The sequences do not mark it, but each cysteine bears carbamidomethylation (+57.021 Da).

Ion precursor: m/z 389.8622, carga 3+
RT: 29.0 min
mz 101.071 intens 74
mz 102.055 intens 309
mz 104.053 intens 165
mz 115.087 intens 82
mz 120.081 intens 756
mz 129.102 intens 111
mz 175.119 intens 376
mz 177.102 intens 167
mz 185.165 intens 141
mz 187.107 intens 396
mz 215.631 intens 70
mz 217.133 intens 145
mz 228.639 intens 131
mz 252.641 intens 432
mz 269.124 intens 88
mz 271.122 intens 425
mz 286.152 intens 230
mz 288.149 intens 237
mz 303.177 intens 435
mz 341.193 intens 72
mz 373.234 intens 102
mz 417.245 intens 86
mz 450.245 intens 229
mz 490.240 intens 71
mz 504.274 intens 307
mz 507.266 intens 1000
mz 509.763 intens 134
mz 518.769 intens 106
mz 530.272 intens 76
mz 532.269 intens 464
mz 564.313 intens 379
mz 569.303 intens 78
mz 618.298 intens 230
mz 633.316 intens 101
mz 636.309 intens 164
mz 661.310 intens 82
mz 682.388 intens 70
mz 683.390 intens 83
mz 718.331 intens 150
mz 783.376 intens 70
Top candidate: MRPFEGFQR
Conf.: 0.99
Modified residues: none | Chemical formula: C52H78N16O13S | Theoretical neutral mass: 1166.5655 Da | Precursor mass error: -0.6 ppm | Explained intensity: 70% | Protein: Heterogeneous nuclear ribonucleoprotein U-like protein 1 (HNRNPUL1, Q9BUJ2) | Location: 518-526 | Protein's organism: Homo sapiens | Precursor neutral mass: 1166.565 Da | Residues whose order the peaks leave open: none
Annotated peaks: 101.071 (imm(Q)) | 102.055 (imm(E)) | 104.053 (imm(M)) | 120.081 (imm(F)) | 175.119 (y1) | 271.122 (b2-NH3) | 286.152 (y2-NH3) | 288.149 (b2) | 303.177 (y2) | 450.245 (y3) | 490.240 (y4-NH3) | 504.274 (a4) | 507.266 (y4) | 509.763 (y8-H2O^2) | 518.769 (y8^2) | 530.272 (internal RPFE) | 532.269 (b4) | 618.298 (y5-H2O) | 633.316 (a5) | 636.309 (y5) | 661.310 (b5) | 718.331 (b6) | 783.376 (y6)

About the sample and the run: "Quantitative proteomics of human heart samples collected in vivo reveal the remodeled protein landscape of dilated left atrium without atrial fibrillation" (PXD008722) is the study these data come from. Sample species: Homo sapiens. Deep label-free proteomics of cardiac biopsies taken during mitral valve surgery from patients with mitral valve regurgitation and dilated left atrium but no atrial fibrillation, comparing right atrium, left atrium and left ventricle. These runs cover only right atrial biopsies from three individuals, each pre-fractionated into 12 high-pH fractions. Experimental condition: material: right atrium biopsy; clinical group: mitral valve regurgitation; fraction: 2. Cleavage enzyme: trypsin. Instrument: Q Exactive; fragmentation: HCD.